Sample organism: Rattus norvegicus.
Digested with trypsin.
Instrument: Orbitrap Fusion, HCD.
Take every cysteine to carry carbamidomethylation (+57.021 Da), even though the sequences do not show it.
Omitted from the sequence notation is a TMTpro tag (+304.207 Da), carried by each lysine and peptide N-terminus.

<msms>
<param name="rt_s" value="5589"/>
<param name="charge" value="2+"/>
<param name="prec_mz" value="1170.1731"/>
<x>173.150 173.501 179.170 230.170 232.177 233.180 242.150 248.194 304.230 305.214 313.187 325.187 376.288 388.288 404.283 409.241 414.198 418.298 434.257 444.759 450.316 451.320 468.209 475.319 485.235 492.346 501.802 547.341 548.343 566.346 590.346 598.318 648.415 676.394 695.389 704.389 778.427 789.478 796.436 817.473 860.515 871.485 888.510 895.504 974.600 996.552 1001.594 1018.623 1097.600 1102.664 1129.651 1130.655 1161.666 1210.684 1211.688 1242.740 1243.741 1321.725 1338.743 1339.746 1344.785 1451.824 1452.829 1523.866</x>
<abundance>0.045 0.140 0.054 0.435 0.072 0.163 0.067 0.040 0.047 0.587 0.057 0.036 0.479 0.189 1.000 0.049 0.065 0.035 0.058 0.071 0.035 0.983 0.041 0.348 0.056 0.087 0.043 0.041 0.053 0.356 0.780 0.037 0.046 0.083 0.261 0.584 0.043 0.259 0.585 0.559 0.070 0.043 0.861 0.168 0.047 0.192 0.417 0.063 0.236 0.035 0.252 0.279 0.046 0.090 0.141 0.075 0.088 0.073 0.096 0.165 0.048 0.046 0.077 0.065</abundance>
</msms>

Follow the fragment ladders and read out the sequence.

A precursor at m/z 1170.1731 with charge 2+ means a neutral mass of 2338.332 Da.

y-ion series, C-terminus onward, starting at 19.018 (water plus a proton):
y1 451.320: +432.302 = K(+304.21)
y2 566.346: +115.026 = D
y3 695.389: +129.043 = E
y4 796.436: +101.047 = T
y5 895.504: +99.068 = V
y6 996.552: +101.048 = T
y7 1097.600: +101.048 = T
y8 1210.684: +113.084 = L/I
y9 1338.743: +128.059 = Q
y10 1451.824: +113.081 = L/I
Delta mass, final y ion to intact peptide (MH+): 887.51 = a gap that this step does not resolve

b series (read from the N-terminus; start 1.007, a proton):
b1 404.283: +403.276 = V with the terminal +304.21
b2 475.319: +71.036 = A
b3 590.346: +115.027 = D
b4 704.389: +114.043 = N
b5 817.473: +113.084 = L/I
b6 888.510: +71.037 = A
b7 1001.594: +113.084 = L/I
b8 1129.651: +128.057 = Q
b9 1242.740: +113.089 = L/I

VADNLAIQLTTVTEDK matches; calculated mass 2338.324 Da. These steps cannot tell L from I.

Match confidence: 99%
Annotated peaks: 404.283 is b1; 451.320 is y1; 888.510 is b6; 590.346 is b3; 305.214 is cleaved tag; 796.436 is y4; 704.389 is b4; 817.473 is b5; 376.288 is a1; 1001.594 is b7; 566.346 is y2; 475.319 is b2; 1130.655 is b8 isotope; 695.389 is y3; 789.478 is a5; 1129.651 is b8; 1097.600 is y7; 996.552 is y6; 895.504 is y5; 1338.743 is y9; 1210.684 is y8; 1243.741 is b9 isotope; 676.394 is a4; 1452.829 is y10 isotope; 1242.740 is b9; 1321.725 is y9-NH3; 860.515 is a6; 242.150 is int IQ; 414.198 is int ADNL; 313.187 is int AIQ; 1451.824 is y10; 778.427 is y4-H2O; 871.485 is b6-NH3